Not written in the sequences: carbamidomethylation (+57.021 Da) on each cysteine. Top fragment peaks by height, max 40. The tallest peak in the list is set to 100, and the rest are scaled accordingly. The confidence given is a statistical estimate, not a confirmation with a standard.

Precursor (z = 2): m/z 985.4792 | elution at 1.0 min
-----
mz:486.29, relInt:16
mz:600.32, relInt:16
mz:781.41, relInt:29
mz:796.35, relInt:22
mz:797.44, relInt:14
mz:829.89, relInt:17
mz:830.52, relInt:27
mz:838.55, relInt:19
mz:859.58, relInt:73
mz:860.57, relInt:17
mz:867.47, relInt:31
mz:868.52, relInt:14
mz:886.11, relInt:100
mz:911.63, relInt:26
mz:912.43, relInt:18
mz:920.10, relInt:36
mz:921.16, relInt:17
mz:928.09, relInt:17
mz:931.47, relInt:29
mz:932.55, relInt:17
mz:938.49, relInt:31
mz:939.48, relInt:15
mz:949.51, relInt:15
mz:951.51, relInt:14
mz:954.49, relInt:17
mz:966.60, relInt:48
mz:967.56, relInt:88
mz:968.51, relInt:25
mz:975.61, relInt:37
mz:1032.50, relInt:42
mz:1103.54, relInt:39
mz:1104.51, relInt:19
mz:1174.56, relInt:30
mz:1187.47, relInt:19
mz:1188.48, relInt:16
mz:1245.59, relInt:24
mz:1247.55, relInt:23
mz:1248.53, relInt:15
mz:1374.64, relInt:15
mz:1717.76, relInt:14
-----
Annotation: y4 486.29, y5 +N 600.32, y7 +TE 830.52, y8 +T 931.47, y9 +T 1032.50, y10 +A 1103.54, y11 +A 1174.56, y12 +A 1245.59, y13 +E 1374.64, y17^2+ 886.11, b8 796.35, b9 +A 867.47, b10 +A 938.49, b8 iso1 797.44, b9 iso1 868.52, y8 iso1 932.55, b10 iso1 939.48, y10 iso1 1104.51
Best candidate: AQPDLAEAAATTTENPLQ(+0.98)K [very likely, 85%]; alternatively AQPDLAEAAATTTEN(+0.98)PLQK [long shot, 10%]
Mods: deamidation on Q18
Formula: C83H136N22O33
Mass error: -10.2 ppm
Share of listed intensity explained: 46%
Cleavages seen: 10 of 18
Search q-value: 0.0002

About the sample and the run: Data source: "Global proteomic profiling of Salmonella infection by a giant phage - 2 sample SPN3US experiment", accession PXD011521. The study profiles the proteome of Salmonella enterica serovar Typhimurium cells infected with the giant phage SPN3US. It compares them with an uninfected culture at 20 minutes post infection. Each sample's gel lane was cut into six slices that were analysed separately. Digestion of the proteins employed trypsin. Instrument = LTQ Orbitrap Velos. Fragment tolerance: 0.5 m/z.